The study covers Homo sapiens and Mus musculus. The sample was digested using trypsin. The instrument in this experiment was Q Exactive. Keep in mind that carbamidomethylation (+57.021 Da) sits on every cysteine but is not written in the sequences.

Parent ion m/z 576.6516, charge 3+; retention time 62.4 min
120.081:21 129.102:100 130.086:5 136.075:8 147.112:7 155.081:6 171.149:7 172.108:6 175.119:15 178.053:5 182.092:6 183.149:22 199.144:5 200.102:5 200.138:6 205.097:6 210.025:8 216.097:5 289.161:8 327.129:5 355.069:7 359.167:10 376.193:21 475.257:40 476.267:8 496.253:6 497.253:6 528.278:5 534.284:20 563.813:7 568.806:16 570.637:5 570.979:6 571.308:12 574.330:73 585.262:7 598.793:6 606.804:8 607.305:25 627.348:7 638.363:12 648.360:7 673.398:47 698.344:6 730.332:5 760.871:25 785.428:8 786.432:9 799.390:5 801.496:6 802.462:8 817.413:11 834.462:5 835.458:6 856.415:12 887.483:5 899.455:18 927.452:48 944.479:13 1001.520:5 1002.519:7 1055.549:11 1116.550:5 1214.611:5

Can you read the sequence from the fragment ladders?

A neutral mass of 1726.933 Da follows from the precursor at m/z 576.6516 with charge 3+.

y series, C-terminal residue first, counted from water plus a proton (19.018):
y1 175.119: +156.101 = R
y ion 289.161: +114.042 = perhaps N, or G + G
y ion 376.193: +87.032 = S
y ion 475.257: +99.064 = V
y ion 574.330: +99.073 = V
y ion 673.398: +99.068 = V
y ion 801.496: +128.098 = K
Subtract the last y ion from the whole peptide (MH+): 926.44 = a gap of unknown composition

In the b series, reading runs from the N-terminus and begins at a proton (1.007):
b ion 359.167: +358.160 = a gap of unknown composition
b ion 585.262: +226.095 = tentatively E + P, order unknown
b ion 698.344: +113.082 = L/I
b ion 799.390: +101.046 = T
b ion 856.415: +57.025 = G
b ion 927.452: +71.037 = A
b ion 1055.549: +128.097 = K

These singly charged ions give only part of the sequence: [358.160][226.095]LTGAKVVVS[114.042]R. I and L are not distinguished.

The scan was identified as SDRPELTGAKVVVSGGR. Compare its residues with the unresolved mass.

The gap of 358.160 is SDR, calculated 358.160.
The gap of 226.095 is PE, calculated 226.095.
The gap of 114.042 is GG, calculated 114.043.
The whole peptide comes to 1726.933 Da, against 1726.933 measured.

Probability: 0.99
Assigned peaks: 574.330: y6 | 927.452: b9 | 673.398: y7 | 475.257: y5 | 376.193: y4 | 899.455: a9 | 568.806: b11-H2O++ | 175.119: y1 | 856.415: b8 | 1055.549: b10 | 359.167: b3 | 289.161: y3 | 627.348: b12++ | 171.149: internal-VV-CO | 585.262: b5 | 200.138: internal-AK | 801.496: y8 | 698.344: b6 | 570.979: precursor-NH3+++ | 199.144: internal-VV | 799.390: b7 | 528.278: b10++